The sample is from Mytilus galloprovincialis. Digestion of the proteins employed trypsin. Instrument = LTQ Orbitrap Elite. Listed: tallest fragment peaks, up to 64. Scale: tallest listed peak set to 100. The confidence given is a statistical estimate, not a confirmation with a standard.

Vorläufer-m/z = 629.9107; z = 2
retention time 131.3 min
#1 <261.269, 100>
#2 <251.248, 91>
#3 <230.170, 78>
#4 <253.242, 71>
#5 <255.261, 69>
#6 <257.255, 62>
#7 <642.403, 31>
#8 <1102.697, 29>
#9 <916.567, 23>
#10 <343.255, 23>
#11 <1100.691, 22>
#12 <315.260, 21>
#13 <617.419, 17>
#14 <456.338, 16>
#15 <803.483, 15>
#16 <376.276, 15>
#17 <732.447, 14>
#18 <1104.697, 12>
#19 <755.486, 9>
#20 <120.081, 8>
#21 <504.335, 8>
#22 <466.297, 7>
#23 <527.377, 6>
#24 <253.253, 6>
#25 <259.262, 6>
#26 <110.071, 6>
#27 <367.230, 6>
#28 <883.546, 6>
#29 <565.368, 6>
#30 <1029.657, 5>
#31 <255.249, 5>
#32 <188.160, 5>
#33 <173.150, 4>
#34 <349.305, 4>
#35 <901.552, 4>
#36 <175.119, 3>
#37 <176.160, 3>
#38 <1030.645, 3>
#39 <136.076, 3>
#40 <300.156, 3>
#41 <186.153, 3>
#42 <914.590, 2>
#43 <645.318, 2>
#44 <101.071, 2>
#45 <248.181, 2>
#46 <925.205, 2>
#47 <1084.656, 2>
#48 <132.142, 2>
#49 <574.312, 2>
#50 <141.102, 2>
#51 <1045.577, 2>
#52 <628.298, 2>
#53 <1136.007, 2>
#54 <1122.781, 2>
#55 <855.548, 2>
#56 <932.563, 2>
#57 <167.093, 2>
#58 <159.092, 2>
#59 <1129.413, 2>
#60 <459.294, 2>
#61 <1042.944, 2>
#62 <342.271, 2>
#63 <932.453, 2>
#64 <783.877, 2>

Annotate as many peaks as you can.
376.276 → y1 +K(tmt)
504.335 → y2 +Q
617.419 → y3 +L
732.447 → y4 +D
803.483 → y5 +A
916.567 → y6 +L
343.255 → b1 +(tmt)-I
456.338 → b2 +L
527.377 → b3 +A
642.403 → b4 +D
755.486 → b5 +L
883.546 → b6 +Q
315.260 → a1
855.548 → a6
300.156 → internal-LAD
101.071 → immonium Q
230.170 → whole tag

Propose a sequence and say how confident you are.
(tmt)-ILADLQK(tmt) - good; else (tmt)-LIADIQK(tmt) - speculative